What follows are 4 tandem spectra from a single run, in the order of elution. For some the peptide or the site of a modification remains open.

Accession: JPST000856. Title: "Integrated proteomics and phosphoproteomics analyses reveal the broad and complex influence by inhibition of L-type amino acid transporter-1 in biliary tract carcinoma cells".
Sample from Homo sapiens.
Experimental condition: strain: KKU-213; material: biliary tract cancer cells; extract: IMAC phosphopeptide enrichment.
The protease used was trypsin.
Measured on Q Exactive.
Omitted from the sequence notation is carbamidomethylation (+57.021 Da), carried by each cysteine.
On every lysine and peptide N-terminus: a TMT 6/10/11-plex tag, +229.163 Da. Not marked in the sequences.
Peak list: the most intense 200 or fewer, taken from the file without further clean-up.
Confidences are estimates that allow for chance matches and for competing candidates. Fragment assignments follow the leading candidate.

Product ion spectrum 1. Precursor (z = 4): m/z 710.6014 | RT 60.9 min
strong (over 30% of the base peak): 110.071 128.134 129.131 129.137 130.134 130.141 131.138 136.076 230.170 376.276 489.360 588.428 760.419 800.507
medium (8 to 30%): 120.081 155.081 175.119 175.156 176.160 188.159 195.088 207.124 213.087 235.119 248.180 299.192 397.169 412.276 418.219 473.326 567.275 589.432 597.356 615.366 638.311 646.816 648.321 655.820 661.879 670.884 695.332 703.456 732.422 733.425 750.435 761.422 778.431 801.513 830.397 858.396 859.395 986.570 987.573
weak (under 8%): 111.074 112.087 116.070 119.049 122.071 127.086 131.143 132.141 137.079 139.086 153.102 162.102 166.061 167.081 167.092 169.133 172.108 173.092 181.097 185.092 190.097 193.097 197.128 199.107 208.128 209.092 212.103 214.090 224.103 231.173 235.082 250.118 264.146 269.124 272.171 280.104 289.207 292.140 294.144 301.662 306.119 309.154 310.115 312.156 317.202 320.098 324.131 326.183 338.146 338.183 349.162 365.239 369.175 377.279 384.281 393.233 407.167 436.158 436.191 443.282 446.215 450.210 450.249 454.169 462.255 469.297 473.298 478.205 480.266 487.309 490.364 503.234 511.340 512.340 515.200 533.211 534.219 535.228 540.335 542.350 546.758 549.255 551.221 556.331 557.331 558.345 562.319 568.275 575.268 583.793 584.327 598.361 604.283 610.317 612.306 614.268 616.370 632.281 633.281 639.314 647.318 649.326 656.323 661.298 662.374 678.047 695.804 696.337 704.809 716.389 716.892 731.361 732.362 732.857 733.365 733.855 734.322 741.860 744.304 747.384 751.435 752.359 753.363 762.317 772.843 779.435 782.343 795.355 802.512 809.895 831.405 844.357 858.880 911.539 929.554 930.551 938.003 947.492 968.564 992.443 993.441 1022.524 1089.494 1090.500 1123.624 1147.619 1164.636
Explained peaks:
376.276	y1
489.360	y2
588.428	y3
703.456	y4
800.507	y5
929.554	y6
986.570	y7
1123.624	y8
562.319	y8^2+
716.389	y12^2+
397.169	b1
567.275	b3
638.311	b4
695.332	b5
858.396	b6
546.758	b8^2+
575.268	b9^2+
661.298	b11^2+
704.809	b12^2+
858.880	b16^2+
911.539	y6-H2O
968.564	y7-H2O
412.276	b2-H3PO4
469.297	b3-H3PO4
540.335	b4-H3PO4
597.356	b5-H3PO4
760.419	b6-H3PO4
583.793	b10-H3PO4^2+
612.306	b11-H3PO4^2+
655.820	b12-H3PO4^2+
695.804	b12-H2O^2+
732.857	b14-H3PO4^2+
772.843	b14-H2O^2+
809.895	b16-H3PO4^2+
369.175	a1
610.317	a4
830.397	a6
127.086	int. PG-CO
155.081	int. PG
167.081	int. SP-H2O
167.092	int. HG-CO
185.092	int. SP
195.088	int. HG
207.124	int. PH-CO
212.103	int. GPG
213.087	int. PD
235.119	int. PH
292.140	int. PHG
306.119	int. HGE-H2O
309.154	int. PGPG
310.115	int. HGN(+0.98)
312.156	int. PDV
324.131	int. HGE
349.162	int. GPGH
407.167	int. PHGN(+0.98)
446.215	int. PGPGH
478.205	int. PGHGE
503.234	int. PGPGHG
551.221	int. PHGN(+0.98)GS
110.071	immonium H
136.076	immonium Y
230.170	tag ion
128.134	tag reporter
129.131	tag reporter
129.137	tag reporter
130.134	tag reporter
130.141	tag reporter
131.138	tag reporter
131.143	tag reporter
111.074	immonium H iso1
132.141	tag reporter iso1
137.079	immonium Y iso1
208.128	int. PH-CO iso1
214.090	int. PD iso1
231.173	tag ion iso1
377.279	y1 iso1
490.364	y2 iso1
568.275	b3 iso1
589.432	y3 iso1
598.361	b5-H3PO4 iso1
639.314	b4 iso1
656.323	b12-H3PO4^2+ iso1
696.337	b5 iso1
733.365	b14-H3PO4^2+ iso1
761.422	b6-H3PO4 iso1
801.513	y5 iso1
802.512	y5 iso2
831.405	a6 iso1
859.395	b6 iso1
930.551	y6 iso1
987.573	y7 iso1
Possible peptides:
1. S(+79.97)LGAGYPHGN(+0.98)GSPGPGHGEPDVLK [90%]
Bonds covered: 17 of 23 | Species: Homo sapiens | Observed mass: 2838.376 Da

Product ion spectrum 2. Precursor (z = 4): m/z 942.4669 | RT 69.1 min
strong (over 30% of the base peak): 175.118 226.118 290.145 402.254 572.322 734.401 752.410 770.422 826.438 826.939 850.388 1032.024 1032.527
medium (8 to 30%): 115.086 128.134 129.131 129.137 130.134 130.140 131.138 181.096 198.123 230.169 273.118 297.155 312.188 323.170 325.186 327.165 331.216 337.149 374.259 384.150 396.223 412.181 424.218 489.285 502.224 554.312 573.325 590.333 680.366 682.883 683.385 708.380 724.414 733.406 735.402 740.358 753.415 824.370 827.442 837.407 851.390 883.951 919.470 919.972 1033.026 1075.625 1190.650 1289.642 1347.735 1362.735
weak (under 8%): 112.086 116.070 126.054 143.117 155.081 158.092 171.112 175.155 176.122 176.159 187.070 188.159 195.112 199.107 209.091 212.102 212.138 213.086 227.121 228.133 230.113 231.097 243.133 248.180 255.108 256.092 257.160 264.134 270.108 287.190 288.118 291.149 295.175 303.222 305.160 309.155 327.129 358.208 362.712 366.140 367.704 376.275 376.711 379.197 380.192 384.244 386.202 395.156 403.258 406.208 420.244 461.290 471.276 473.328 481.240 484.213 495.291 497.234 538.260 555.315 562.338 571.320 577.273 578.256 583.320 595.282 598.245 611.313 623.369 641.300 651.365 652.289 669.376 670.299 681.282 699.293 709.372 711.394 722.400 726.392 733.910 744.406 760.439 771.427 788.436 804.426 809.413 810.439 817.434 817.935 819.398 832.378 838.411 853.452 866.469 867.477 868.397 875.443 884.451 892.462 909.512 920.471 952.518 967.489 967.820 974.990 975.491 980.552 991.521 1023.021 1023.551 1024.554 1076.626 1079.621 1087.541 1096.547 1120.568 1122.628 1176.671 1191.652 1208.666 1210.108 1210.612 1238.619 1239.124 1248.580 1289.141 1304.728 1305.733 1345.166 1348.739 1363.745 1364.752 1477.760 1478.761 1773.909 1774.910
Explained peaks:
175.118	y1
290.145	y2
502.224	y4
379.197	y6^2+
682.883	y12^2+
733.406	y13^2+
826.438	y15^2+
883.951	y16^2+
919.470	y17^2+
1032.024	y19^2+
1096.547	y20^2+
1210.108	y23^2+
1238.619	y24^2+
331.216	b1
402.254	b2
489.285	b3
590.333	b4
788.436	b6
158.092	y1-NH3
273.118	y2-NH3
484.213	y4-H2O
641.300	y5-NH3
853.452	y7-NH3
952.518	y8-NH3
1023.551	y9-NH3
1122.628	y10-NH3
1347.735	y12-NH3
817.434	y15-H2O^2+
875.443	y16-NH3^2+
974.990	y18-NH3^2+
1023.021	y19-H2O^2+
1087.541	y20-H2O^2+
384.244	b2-H2O
471.276	b3-H2O
572.322	b4-H2O
669.376	b5-H2O
770.422	b6-H2O
303.222	a1
374.259	a2
461.290	a3
562.338	a4
760.439	a6
143.117	int. GL-CO
171.112	int. GL
181.096	int. TP-H2O
187.070	int. AN(+0.98)
195.112	int. PP
198.123	int. PQ-CO
199.107	int. TP
213.086	int. PD
226.118	int. PQ
228.133	int. QV
231.097	int. ET
243.133	int. LE
270.108	int. GET-H2O
288.118	int. GET
297.155	int. PQA
309.155	int. TPQ-H2O
323.170	int. PPQ
325.186	int. PQV
327.165	int. TPQ
396.223	int. PQVA
412.181	int. PQAN(+0.98)
424.218	int. TPPQ
495.291	int. PQVAV
598.245	int. PQAN(+0.98)GE
112.086	immonium R-NH3
230.169	tag ion
128.134	tag reporter
129.131	tag reporter
129.137	tag reporter
130.134	tag reporter
130.140	tag reporter
131.138	tag reporter
176.122	y1 iso1
227.121	int. PQ iso1
291.149	y2 iso1
403.258	b2 iso1
573.325	b4-H2O iso1
683.385	y12^2+ iso1
733.910	y13^2+ iso1
771.427	b6-H2O iso1
817.935	y15-H2O^2+ iso1
826.939	y15^2+ iso1
827.442	y15^2+ iso2
884.451	y16^2+ iso1
919.972	y17^2+ iso1
920.471	y17^2+ iso2
975.491	y18-NH3^2+ iso1
1024.554	y9-NH3 iso1
1032.527	y19^2+ iso1
1033.026	y19^2+ iso2
1210.612	y23^2+ iso1
1239.124	y24^2+ iso1
1348.739	y12-NH3 iso1
Possible peptides:
1. TASTPTPPQT(+79.97)GGGLEPQAN(+0.98)GETPQVAVIVRPDDR [90%]
Bonds covered: 18 of 33 | Species: Homo sapiens | Observed mass: 3765.838 Da

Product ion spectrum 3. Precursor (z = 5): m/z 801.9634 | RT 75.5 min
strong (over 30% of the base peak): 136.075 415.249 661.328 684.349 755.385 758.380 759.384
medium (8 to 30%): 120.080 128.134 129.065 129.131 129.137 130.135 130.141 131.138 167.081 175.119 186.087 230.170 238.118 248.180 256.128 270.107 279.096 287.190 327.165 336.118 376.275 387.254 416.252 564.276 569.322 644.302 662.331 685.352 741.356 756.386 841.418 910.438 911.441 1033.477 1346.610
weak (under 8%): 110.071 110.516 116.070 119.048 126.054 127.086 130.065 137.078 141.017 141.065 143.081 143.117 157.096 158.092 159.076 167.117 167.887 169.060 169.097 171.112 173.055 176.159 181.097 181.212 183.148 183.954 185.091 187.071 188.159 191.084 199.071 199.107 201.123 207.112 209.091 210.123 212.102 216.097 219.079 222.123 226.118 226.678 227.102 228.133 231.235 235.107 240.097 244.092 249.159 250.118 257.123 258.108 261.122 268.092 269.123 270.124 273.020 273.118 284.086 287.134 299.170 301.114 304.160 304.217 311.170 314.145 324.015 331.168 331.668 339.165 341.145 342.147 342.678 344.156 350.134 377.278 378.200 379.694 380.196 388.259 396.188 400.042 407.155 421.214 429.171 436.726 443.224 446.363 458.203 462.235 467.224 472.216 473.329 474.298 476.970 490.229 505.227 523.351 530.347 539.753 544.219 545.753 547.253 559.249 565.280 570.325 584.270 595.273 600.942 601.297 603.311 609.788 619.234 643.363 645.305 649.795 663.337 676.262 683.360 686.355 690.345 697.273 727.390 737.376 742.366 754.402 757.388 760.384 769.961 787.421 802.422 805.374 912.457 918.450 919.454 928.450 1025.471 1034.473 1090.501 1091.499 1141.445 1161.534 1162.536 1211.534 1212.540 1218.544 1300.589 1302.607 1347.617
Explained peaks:
175.119	y1
304.160	y2
467.224	y3
564.276	y4
661.328	y5
331.168	y5^2+
758.380	y6
379.694	y6^2+
287.190	b1
415.249	b2
569.322	b4
684.349	b5
755.385	b6
158.092	y1-NH3
287.134	y2-NH3
547.253	y4-NH3
644.302	y5-NH3
741.356	y6-NH3
841.418	y7-H2O
421.214	y7-H2O^2+
928.450	y8-H2O
737.376	b6-H2O
387.254	a2
727.390	a6
129.065	int. GA
141.065	int. SA-H2O
143.081	int. AA
143.117	int. AV-CO
157.096	int. PS-CO
159.076	int. SA
167.081	int. PS-H2O
171.112	int. AV
173.055	int. GN(+0.98)
181.097	int. TP-H2O
185.091	int. PS
186.087	int. GQ
187.071	int. N(+0.98)A
191.084	int. SM-CO
199.107	int. TP
201.123	int. LS
207.112	int. AY-CO
216.097	int. SQ
219.079	int. SM
226.118	int. QP
228.133	int. GAV
235.107	int. AY
238.118	int. PSA-H2O
244.092	int. GN(+0.98)A
256.128	int. PSA
257.123	int. AGQ
261.122	int. PY
270.107	int. PGN(+0.98)
273.118	int. SQG
299.170	int. GAVA
301.114	int. DGAG
314.145	int. GAGQ
327.165	int. PSAA
341.145	int. PGN(+0.98)A
344.156	int. SQGA
490.229	int. PSAAY
584.270	int. PPPYE
603.311	int. PSAAYL
136.075	immonium Y
230.170	tag ion
128.134	tag reporter
129.131	tag reporter
129.137	tag reporter
130.135	tag reporter
130.141	tag reporter
131.138	tag reporter
137.078	immonium Y iso1
331.668	y5^2+ iso1
342.147	int. PGN(+0.98)A iso1
380.196	y6^2+ iso1
388.259	a2 iso1
416.252	b2 iso1
565.280	y4 iso1
570.325	b4 iso1
645.305	y5-NH3 iso1
662.331	y5 iso1
663.337	y5 iso2
685.352	b5 iso1
686.355	b5 iso2
742.366	y6-NH3 iso1
756.386	b6 iso1
757.388	b6 iso2
759.384	y6 iso1
760.384	y6 iso2
Possible peptides:
1. GQPGN(+0.98)AY(+79.97)DGAGQPSAAYLSMSQGAVANANSTPPPYER with an M+1 precursor [75%]
2. GQPGNAYDGAGQPSAAYLSMSQGAVANANST(+79.97)PPPYER with an M+2 precursor [15%]
Species: Homo sapiens | Observed mass: 4004.781 Da (M+1 peak)

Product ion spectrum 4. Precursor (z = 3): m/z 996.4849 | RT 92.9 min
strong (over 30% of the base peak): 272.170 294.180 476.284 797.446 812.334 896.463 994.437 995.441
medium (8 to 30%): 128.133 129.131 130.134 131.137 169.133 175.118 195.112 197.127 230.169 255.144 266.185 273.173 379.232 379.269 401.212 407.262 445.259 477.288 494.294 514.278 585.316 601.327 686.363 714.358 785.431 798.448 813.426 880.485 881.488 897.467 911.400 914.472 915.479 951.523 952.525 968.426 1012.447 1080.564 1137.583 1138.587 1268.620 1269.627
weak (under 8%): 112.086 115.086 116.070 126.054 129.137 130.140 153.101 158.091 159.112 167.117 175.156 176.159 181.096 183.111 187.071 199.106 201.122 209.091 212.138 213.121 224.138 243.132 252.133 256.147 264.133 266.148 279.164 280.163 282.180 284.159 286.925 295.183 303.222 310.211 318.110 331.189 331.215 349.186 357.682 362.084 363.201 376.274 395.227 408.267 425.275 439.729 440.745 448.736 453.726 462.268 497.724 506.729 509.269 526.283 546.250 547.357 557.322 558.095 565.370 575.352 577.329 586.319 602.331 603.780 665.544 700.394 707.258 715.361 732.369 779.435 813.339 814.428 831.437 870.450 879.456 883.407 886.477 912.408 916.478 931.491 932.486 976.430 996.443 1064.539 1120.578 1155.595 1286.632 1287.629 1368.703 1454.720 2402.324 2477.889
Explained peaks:
175.118	y1
272.170	y2
401.212	y3
601.327	y5
700.394	y6
797.446	y7
331.215	b1
445.259	b2
812.334	b5
911.400	b6
1012.447	b7
158.091	y1-NH3
255.144	y2-NH3
779.435	y7-H2O
880.485	y8-H3PO4
440.745	y8-H3PO4^2+
951.523	y9-H3PO4
1080.564	y10-H3PO4
1137.583	y11-H3PO4
514.278	b3-H3PO4
585.316	b4-H3PO4
714.358	b5-H3PO4
813.426	b6-H3PO4
914.472	b7-H3PO4
994.437	b7-H2O
303.222	a1
883.407	a6
167.117	int. PP-CO
169.133	int. PV-CO
181.096	int. TP-H2O
183.111	int. VT-H2O
187.071	int. GE
195.112	int. PP
197.127	int. PV
199.106	int. TP
201.122	int. VT
243.132	int. IE
266.148	int. PVS-H2O
284.159	int. PVS
294.180	int. PPV
310.211	int. PVL
395.227	int. VTPP
407.262	int. PPVL
494.294	int. PPVLS
526.283	int. PVSIE
112.086	immonium R-NH3
230.169	tag ion
128.133	tag reporter
129.131	tag reporter
129.137	tag reporter
130.134	tag reporter
130.140	tag reporter
131.137	tag reporter
256.147	y2-NH3 iso1
273.173	y2 iso1
295.183	int. PPV iso1
408.267	int. PPVL iso1
586.319	b4-H3PO4 iso1
602.331	y5 iso1
715.361	b5-H3PO4 iso1
798.448	y7 iso1
813.339	b5 iso1
814.428	b6-H3PO4 iso1
881.488	y8-H3PO4 iso1
912.408	b6 iso1
915.479	b7-H3PO4 iso1
916.478	b7-H3PO4 iso2
952.525	y9-H3PO4 iso1
995.441	b7-H2O iso1
996.443	b7-H2O iso2
1138.587	y11-H3PO4 iso1
Possible peptides:
1. TNS(+79.97)AEVTPPVLSVM(+15.99)GEAT(+79.97)PVSIEPR with an M+1 precursor [99%]
Bonds covered: 11 of 24 | Species: Homo sapiens | Observed mass: 2986.433 Da (M+1 peak)